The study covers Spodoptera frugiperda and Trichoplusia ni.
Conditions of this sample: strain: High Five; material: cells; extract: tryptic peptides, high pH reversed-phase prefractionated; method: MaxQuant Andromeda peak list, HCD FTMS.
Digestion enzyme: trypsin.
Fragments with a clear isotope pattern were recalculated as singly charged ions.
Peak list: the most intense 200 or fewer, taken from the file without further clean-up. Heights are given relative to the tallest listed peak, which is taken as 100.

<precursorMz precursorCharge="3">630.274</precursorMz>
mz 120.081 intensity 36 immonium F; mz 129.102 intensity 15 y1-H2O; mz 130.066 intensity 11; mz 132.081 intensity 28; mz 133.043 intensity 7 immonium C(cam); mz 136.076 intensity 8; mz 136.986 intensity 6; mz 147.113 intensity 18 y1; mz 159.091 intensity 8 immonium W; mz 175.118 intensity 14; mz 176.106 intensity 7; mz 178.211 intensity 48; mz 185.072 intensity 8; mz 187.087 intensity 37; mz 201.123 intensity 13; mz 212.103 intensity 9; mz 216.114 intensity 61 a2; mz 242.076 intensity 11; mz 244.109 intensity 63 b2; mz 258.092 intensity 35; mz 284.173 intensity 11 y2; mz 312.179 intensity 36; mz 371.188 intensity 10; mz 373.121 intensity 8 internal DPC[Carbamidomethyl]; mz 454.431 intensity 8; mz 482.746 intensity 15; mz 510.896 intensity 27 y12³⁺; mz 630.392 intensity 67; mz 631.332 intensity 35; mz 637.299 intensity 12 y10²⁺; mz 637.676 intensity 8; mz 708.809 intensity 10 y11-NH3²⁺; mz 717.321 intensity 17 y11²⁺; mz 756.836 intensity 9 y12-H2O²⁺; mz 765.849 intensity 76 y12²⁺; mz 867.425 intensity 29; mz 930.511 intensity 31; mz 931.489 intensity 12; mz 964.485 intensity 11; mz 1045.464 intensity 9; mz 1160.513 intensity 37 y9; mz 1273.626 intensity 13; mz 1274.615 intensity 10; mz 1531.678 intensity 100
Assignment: GWDPC[Carbamidomethyl]IDENHFSFHK, 99%
Calculated monoisotopic mass: 1887.7999 Da
Share of listed intensity explained: 40%
Backbone bonds with an ion: 7 of 14
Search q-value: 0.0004
Protein: Sodium/potassium-transporting ATPase subunit beta-2-like (LOC113500980, A0A7E5WAK8)
Position in protein: 167-181